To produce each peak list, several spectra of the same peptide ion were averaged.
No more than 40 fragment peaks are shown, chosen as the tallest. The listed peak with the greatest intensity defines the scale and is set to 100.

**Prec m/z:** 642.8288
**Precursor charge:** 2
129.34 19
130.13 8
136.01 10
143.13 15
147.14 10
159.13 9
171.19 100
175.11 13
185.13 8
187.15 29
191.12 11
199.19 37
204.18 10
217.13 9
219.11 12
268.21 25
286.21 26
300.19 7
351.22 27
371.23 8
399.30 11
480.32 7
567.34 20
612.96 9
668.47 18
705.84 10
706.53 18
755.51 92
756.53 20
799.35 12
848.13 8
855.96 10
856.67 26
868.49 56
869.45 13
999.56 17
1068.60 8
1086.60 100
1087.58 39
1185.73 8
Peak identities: {"y1": 147.14, "y2": 204.18, "y3": 351.22, "y4": 480.32, "y5": 567.34, "y6": 668.47, "y7": 755.51, "y8": 868.49, "y9": 999.56, "y10": 1086.60, "y11": 1185.73, "b2": 199.19, "b3": 286.21, "y2-NH3": 187.15, "y10-H2O": 1068.60, "b3-H2O": 268.21, "b4-H2O": 399.30, "a2": 171.19, "y7 13C": 756.53, "y8 13C": 869.45, "y10 13C": 1087.58}
Proposed peptides:
#1 VVSMISTSEFGK [99%]
Formula: C56H93N13O19S | Explained intensity: 75%

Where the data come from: The sample was prepared from Zea mays. These are HCD spectra. Fragment m/z values are accurate only to about 0.5.